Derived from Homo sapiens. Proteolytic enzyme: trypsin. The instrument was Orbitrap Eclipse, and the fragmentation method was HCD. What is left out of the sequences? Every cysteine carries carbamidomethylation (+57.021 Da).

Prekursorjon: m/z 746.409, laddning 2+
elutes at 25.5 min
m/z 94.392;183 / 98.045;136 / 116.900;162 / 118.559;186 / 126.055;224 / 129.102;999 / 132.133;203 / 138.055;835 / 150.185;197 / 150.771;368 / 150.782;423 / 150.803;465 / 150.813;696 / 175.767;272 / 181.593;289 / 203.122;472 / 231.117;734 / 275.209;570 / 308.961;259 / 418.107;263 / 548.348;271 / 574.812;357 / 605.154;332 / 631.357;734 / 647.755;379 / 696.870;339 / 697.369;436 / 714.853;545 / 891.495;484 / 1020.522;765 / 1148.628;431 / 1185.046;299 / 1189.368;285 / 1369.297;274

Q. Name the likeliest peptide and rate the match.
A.
1) VMIKEEVDSSVKK, 0.99

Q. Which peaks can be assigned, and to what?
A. y_2 275.209, y_5 548.348, y_8 891.495, y_9 1020.522, y_10 1148.628, y_10^2 574.812, y_11^2 631.357, y_12^2 696.870, b_2 231.117, y_1-18 129.102, a_2 203.122, y_12^2 M+1 697.369